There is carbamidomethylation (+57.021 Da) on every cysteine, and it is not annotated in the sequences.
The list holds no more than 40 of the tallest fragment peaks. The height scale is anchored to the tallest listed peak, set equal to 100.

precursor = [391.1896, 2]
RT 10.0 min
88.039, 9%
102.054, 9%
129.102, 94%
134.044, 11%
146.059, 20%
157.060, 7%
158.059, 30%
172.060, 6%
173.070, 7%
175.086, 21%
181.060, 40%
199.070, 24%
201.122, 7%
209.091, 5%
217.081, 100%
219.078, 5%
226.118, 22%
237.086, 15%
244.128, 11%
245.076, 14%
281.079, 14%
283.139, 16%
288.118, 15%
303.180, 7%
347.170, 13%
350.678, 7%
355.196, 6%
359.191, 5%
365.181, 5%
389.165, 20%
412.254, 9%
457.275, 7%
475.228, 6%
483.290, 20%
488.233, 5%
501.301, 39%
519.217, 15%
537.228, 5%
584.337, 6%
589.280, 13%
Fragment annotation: 134.044 y(1) +D | 281.079 y(2) +M[Oxidation] | 501.301 b(5) | 217.081 y(2)-CH4SO | 288.118 y(3)-CH4SO | 389.165 y(4)-CH4SO | 488.233 y(5)-CH4SO | 589.280 y(6)-CH4SO | 412.254 b(4)-H2O | 483.290 b(5)-H2O | 584.337 b(6)-CH4SO | 359.191 precursor-CH4SO 2+ | 88.039 D immonium
Top candidate: KTVTAM[Oxidation]D
Assignment confidence: tentative, 40%
Neutral mass: 780.365 Da

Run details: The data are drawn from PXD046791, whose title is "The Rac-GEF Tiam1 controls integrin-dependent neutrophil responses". Material from Mus musculus was analysed. The protease used was trypsin. Acquisition: HCD on Orbitrap Fusion Lumos.